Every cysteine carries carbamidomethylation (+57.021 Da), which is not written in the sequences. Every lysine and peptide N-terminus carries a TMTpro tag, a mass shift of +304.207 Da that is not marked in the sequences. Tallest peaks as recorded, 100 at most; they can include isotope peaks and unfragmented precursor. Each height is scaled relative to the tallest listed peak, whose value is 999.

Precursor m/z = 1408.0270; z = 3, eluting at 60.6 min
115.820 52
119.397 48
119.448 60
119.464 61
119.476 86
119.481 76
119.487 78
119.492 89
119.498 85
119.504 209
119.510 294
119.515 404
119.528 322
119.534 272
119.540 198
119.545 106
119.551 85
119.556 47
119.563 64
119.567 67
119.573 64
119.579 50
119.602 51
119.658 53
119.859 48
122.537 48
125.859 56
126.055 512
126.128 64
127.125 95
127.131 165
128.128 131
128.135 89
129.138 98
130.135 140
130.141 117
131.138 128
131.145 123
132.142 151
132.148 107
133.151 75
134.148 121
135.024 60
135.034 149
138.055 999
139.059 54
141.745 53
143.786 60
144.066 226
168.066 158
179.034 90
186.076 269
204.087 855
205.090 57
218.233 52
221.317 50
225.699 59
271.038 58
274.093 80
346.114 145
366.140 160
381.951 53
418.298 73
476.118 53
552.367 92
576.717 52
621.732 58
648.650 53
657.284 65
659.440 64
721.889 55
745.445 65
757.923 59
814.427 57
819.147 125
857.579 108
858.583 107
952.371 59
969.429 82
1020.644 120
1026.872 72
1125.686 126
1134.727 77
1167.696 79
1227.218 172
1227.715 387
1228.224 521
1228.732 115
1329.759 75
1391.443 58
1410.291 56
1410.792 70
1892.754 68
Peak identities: 138.055: HexNAc fragment | 204.087: HexNAc | 1228.224: Y1²⁺ M+2 | 1227.715: Y1²⁺ M+1 | 186.076: HexNAc-H2O | 144.066: HexNAc fragment | 1227.218: Y1²⁺ | 127.131: reporter | 366.140: HexHexNAc | 168.066: HexNAc-2H2O | 132.142: reporter | 130.135: reporter | 128.128: reporter | 131.138: reporter | 1125.686: Y0²⁺ | 131.145: reporter | 134.148: reporter | 1020.644: b6 | 130.141: reporter | 1228.732: Y1²⁺ M+3 | 857.579: b5 | 858.583: b5 M+1 | 132.148: reporter | 129.138: reporter | 127.125: reporter | 552.367: y2 | 128.135: reporter | 133.151: reporter | 418.298: b1 | 659.440: b3 | 126.128: reporter | 205.090: HexNAc M+1 | 139.059: HexNAc fragment M+1
Rank 1: LLQVVYLHSNNITK plus an N-glycan near 1972 Da; its composition is open [very likely, 90%]

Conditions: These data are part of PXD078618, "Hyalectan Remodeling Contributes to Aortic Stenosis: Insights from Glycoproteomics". The material is from Homo sapiens. Recorded for this sample: material: aortic valve leaflet; extract: guanidine HCl extract, glycopeptide enriched (HILIC-Z); multiplexed groups: control valve, noncalcified and calcified regions of diseased valve, pooled reference. Digestion was done with trypsin. Instrument: Orbitrap Ascend (fragmentation by HCD).